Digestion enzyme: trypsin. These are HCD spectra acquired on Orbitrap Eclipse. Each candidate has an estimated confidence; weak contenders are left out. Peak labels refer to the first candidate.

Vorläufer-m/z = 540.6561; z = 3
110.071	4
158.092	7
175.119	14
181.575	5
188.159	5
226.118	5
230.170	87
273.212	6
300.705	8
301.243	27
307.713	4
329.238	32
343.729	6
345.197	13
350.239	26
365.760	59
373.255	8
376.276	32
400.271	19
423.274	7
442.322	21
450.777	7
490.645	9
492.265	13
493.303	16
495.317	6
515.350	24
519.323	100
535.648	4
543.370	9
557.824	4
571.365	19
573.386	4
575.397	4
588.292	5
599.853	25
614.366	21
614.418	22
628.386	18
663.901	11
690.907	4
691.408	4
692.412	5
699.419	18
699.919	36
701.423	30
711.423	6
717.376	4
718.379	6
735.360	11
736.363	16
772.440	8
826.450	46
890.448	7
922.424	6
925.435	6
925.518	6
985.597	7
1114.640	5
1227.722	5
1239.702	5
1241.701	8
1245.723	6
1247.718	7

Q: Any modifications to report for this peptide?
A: Yes, the peptide has a TMT 6/10/11-plex tag on the N-terminus, oxidation on M5 and a TMT 6/10/11-plex tag on K10.

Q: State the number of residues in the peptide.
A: Residues: 10.

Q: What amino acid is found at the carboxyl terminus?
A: K (lysine).

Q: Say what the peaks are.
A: 230.170 [tag ion]; 301.243 [a1]; 307.713 [y3-NH3²⁺]; 329.238 [b1]; 365.760 [y4²⁺]; 376.276 [y1]; 423.274 [y5²⁺]; 442.322 [b2]; 515.350 [y2-NH3]; 519.323 [parent-CH4SO³⁺]; 543.370 [a3]; 571.365 [b3]; 614.418 [y3-NH3]; 628.386 [b4]; 711.423 [b5-CH4SO]; 826.450 [b6-CH4SO]; 890.448 [b6]; 925.518 [b7-CH4SO]; 985.597 [y7-CH4SO]; 1114.640 [y8-CH4SO]; 1227.722 [y9-CH4SO]

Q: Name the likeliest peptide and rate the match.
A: (+229.16)-VLEGM(+15.99)DVVRK(+229.16)
Match probability: 0.99